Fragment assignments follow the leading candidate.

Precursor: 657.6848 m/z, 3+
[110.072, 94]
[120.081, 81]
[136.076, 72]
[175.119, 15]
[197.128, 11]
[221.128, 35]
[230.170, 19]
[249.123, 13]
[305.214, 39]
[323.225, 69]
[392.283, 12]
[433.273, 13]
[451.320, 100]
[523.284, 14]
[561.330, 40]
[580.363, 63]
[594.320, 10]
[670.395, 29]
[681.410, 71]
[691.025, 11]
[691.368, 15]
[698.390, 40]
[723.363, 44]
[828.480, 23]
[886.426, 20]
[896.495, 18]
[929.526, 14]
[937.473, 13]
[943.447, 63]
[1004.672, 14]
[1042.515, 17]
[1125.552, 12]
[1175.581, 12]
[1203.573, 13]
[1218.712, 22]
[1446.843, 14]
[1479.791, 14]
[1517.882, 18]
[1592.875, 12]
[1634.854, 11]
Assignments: 451.320 (y1 +K(tmtpro)); 580.363 (y2 +E); 681.410 (y3 +T); 828.480 (y4 +F); 929.526 (y5 +T); 523.284 (b1 +(tmtpro)-W(diox)); 594.320 (b2 +A); 723.363 (b3 +E); 886.426 (b4 +Y); 943.447 (b5 +G); 1042.515 (b6 +V); 1125.552 (b7-H2O); 221.128 (internal TF-CO); 249.123 (internal TF); 120.081 (immonium F); 136.076 (immonium Y); 305.214 (tag ion)
Top hit: (tmtpro)-W(diox)AEYGVTFTEK(tmtpro)
Estimated confidence: 90%
Modifications: a TMTpro tag on the N-terminus, dioxidation on W1 and a TMTpro tag on K11; Monoisotopic mass: 1970.0282 Da; Error: +2.2 ppm; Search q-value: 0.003; Species: Python bivittatus; Observed mass: 1970.033 Da

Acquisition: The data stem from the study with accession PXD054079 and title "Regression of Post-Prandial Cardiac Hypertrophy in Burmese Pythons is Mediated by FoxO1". Sample organism: Python bivittatus. Conditions of this sample: material: heart ventricle tissue; mixed: pooled feeding timepoints (TMT multiplex). The peptides result from digestion with trypsin. Instrument | Q Exactive HF-X. Peaks come from MaxQuant's processed lists, in which most multiply charged fragments are given as 1+.